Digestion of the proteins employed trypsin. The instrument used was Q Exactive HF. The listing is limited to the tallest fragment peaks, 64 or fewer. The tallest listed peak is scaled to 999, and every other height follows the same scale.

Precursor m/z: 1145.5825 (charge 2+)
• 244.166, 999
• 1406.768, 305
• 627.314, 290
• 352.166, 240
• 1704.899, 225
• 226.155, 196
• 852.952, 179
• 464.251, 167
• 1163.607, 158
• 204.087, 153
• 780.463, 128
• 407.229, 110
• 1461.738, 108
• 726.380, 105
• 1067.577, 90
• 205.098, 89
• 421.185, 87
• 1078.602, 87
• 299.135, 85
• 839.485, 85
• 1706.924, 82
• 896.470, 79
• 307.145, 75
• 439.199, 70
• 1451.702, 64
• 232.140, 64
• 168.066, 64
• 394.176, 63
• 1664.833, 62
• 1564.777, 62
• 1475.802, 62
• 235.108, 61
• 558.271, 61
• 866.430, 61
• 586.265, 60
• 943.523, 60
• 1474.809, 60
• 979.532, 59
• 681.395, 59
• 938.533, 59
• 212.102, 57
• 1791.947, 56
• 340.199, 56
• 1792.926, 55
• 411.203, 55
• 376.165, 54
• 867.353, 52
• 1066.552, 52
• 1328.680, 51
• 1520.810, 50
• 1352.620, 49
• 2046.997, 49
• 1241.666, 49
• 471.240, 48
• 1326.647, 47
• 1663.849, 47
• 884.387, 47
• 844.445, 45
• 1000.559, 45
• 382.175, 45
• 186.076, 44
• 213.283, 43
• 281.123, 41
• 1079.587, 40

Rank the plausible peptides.
FGFFSPSNPNKEVLVYGYPK
Confidence: 0.99
Next best: none found

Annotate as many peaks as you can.
244.17  y2
1406.77  y12
627.31  y5
352.17  b3
1704.90  y15
226.16  y2-H2O
852.95  y15(2+)
464.25  y4
407.23  y3
726.38  y6
1067.58  y9
205.10  b2
299.14  internal-PSN
896.47  y16(2+)
439.20  internal-GFFS
1451.70  b13
1564.78  b14
235.11  internal-FS
558.27  a5
586.27  b5
681.40  internal-PNKEVL
938.53  y8
212.10  internal-NP
340.20  internal-PNK
1520.81  y13
1352.62  b12
2047.00  b18
1663.85  b15
884.39  b8
844.45  y15-NH3(2+)
382.18  internal-FFS
281.12  internal-PSN-H2O